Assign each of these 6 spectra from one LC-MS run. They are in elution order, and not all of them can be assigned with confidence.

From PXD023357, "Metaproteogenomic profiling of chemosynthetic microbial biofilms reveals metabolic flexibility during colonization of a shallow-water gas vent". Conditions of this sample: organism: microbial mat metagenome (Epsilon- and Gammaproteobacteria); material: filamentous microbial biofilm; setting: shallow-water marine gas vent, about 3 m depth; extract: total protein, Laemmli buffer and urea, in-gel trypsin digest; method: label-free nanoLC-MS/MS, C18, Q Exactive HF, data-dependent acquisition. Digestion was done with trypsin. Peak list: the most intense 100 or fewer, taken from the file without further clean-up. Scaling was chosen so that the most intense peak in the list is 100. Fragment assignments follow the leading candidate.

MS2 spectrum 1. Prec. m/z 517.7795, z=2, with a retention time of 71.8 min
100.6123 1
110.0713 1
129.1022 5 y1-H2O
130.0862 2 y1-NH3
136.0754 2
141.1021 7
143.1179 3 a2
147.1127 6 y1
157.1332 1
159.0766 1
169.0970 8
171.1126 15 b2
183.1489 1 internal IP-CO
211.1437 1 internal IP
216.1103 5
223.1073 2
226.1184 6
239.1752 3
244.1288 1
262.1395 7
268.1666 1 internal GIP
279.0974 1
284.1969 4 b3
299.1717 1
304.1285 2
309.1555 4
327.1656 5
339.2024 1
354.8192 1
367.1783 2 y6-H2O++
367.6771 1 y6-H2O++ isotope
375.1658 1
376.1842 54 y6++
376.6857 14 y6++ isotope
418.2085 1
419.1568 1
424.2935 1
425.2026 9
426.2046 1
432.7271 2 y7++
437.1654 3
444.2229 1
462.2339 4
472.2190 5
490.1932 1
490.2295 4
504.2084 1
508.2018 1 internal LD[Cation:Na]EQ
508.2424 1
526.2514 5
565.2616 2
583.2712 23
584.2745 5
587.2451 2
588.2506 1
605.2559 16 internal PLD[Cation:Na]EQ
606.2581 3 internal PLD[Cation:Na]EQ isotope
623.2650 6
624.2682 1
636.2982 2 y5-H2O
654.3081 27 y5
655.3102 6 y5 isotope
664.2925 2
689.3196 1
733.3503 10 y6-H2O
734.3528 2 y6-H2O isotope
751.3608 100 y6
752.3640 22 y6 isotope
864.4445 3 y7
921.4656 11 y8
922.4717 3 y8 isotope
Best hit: LGIPLDEQK with a sodium ion in place of a proton (+21.982 Da) (unlocalised) (prob. 90%)

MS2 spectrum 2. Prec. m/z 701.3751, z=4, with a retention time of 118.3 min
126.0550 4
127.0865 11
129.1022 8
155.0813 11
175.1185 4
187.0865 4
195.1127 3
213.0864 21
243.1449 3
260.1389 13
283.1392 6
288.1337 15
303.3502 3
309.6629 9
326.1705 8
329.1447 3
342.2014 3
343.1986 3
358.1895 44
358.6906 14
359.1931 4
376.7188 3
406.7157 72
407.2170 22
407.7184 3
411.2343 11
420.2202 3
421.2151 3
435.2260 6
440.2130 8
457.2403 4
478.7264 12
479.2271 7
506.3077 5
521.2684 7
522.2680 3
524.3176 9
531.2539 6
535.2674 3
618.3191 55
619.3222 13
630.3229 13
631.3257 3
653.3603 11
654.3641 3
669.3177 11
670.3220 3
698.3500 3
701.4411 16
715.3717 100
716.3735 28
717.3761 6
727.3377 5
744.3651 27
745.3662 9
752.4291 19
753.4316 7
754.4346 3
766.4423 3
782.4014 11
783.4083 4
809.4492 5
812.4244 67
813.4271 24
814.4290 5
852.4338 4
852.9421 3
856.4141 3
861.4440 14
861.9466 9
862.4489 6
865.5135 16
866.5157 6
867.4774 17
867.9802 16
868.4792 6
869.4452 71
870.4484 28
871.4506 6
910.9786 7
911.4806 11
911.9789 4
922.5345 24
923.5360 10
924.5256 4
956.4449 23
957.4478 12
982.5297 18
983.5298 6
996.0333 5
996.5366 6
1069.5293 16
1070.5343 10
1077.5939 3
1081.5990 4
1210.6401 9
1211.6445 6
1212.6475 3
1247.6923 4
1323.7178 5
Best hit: unknown

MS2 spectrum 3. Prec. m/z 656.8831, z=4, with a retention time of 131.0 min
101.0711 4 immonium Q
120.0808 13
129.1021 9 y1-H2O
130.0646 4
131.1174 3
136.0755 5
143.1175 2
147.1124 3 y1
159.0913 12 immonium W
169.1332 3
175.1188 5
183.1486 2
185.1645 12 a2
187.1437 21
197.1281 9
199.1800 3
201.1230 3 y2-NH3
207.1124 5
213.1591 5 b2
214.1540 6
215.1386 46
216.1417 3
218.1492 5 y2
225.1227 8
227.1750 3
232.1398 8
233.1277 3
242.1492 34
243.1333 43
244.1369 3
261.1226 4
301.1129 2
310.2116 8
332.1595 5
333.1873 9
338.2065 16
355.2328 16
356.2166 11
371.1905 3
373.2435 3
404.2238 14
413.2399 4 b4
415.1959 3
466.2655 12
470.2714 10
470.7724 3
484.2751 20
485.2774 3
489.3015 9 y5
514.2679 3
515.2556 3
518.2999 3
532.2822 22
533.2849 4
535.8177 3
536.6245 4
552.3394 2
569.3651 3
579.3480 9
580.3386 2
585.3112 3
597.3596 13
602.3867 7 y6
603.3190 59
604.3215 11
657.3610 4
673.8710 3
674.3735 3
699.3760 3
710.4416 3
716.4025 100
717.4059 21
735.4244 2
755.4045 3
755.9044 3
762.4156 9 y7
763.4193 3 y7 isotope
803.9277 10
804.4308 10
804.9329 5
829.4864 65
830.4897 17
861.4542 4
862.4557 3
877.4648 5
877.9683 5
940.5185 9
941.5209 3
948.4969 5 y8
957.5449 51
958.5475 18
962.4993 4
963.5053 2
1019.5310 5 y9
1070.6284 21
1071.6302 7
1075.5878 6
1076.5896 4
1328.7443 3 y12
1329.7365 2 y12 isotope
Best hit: VIEAIKNGQITKPVIAWC[Carbamidomethyl]IGTIAK as its M+1 isotope (prob. 90%)
Mods: carbamidomethylation on C18 | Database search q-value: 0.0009 | Order taken from the database: V1-I2, E3-A4, I5-K12, P13-I15, G20-I22

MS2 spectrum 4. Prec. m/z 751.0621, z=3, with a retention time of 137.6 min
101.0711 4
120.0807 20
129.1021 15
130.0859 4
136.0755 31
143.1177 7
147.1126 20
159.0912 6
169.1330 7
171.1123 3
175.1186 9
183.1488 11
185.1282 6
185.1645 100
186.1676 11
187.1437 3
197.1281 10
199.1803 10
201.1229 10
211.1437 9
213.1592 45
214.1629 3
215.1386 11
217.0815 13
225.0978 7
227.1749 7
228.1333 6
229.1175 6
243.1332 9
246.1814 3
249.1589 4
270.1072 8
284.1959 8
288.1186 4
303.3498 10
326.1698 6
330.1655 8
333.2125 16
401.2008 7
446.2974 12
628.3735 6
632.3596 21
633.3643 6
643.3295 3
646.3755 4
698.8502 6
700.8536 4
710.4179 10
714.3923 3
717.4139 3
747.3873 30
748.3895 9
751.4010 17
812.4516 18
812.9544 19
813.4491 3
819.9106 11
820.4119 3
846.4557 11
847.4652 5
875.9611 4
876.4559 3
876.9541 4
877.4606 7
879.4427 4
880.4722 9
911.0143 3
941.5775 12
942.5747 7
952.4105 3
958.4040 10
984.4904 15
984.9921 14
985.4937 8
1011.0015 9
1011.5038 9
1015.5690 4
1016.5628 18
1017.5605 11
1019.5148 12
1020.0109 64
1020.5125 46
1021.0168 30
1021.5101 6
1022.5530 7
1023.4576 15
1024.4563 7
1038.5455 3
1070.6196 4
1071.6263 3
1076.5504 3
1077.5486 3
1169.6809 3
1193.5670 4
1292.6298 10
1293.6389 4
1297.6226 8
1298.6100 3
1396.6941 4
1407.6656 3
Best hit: no confident match

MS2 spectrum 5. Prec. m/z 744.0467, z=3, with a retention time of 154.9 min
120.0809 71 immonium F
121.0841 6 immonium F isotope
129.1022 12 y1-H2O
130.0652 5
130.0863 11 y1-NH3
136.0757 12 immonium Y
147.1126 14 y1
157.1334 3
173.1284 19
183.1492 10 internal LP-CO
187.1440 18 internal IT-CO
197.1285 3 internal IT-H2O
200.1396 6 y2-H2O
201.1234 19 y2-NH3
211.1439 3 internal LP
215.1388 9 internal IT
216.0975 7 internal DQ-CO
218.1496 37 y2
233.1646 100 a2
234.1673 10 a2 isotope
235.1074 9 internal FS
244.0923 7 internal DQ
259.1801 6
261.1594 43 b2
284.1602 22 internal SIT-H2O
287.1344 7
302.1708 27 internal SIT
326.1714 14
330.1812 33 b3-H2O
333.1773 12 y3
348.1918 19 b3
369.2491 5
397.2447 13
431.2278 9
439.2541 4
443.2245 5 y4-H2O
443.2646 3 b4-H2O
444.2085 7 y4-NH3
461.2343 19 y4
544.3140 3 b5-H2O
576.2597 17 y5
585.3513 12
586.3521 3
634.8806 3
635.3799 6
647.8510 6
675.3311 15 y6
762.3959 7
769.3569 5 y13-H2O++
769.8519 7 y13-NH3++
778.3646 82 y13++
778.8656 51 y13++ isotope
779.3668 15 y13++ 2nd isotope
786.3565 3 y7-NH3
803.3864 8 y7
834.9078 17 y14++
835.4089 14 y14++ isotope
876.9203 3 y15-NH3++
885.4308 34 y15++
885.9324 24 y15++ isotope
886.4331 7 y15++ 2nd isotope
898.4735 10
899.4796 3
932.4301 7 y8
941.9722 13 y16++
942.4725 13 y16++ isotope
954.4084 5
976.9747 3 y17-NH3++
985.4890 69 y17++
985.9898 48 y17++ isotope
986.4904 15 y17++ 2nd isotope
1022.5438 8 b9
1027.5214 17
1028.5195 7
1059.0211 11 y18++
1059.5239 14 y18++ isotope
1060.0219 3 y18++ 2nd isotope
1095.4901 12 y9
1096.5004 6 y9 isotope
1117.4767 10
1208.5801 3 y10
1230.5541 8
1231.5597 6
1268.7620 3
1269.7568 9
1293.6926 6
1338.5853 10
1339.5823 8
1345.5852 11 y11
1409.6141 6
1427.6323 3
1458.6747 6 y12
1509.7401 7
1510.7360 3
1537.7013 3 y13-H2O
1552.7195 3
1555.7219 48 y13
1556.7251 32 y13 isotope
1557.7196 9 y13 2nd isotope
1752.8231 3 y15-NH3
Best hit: IFSITLPLDLYEQVDQDAK plus a sodium ion in place of a proton (+21.982 Da), site not determined (prob. 90%)

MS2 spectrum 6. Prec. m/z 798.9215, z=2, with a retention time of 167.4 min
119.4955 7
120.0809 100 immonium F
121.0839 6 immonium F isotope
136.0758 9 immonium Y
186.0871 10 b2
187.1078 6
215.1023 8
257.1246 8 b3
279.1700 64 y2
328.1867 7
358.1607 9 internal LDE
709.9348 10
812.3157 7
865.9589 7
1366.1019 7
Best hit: ANAYVNTILDEIFI as its M+1 isotope (prob. 60%) or something unlisted (prob. 40%)